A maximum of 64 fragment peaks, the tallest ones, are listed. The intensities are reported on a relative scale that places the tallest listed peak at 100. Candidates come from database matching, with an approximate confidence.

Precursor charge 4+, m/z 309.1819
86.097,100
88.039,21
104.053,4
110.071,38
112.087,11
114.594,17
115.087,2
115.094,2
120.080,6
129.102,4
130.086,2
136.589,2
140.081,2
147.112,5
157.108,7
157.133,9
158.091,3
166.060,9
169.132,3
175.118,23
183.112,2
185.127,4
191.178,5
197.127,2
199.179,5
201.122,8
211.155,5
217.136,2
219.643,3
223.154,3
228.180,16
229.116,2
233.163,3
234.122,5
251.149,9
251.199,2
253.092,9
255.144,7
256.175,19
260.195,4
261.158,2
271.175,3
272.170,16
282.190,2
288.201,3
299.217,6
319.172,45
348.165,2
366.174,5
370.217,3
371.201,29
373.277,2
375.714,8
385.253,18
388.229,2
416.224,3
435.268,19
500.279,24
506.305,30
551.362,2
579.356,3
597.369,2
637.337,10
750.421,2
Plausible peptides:
1. RVDIIHDLPR (confidence 99%)
Modifications: none | Intensity explained: 72% | Bond coverage: 8 of 9 | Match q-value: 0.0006 | Observed mass: 1232.698 Da
Labelled peaks:
175.118: y1 +R
272.170: y2 +P
136.589: y2++
385.253: y3 +L
500.279: y4 +D
637.337: y5 +H
319.172: y5++
750.421: y6 +I
375.714: y6++
256.175: b2 +RV
371.201: b3 +D
597.369: b5 +II
157.108: y1-H2O
158.091: y1-NH3
255.144: y2-NH3
120.080: b2-NH3++
579.356: b5-H2O
416.224: b7-H2O++
228.180: a2
201.122: internal DI-CO
223.154: internal IH-CO
229.116: internal DI
251.149: internal IH
253.092: internal HD
366.174: internal IHD
86.097: immonium L/I
88.039: immonium D
110.071: immonium H
112.087: immonium R-NH3

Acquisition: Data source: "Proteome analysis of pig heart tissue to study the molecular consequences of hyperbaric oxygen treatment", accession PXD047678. Material from Sus scrofa domesticus was analysed. Sample details: material: heart tissue (left ventricle); treatment: control (normobaric ventilation); extract: Triton X-100 soluble supernatant. Protease: trypsin. Which instrument and fragmentation? Q Exactive and HCD.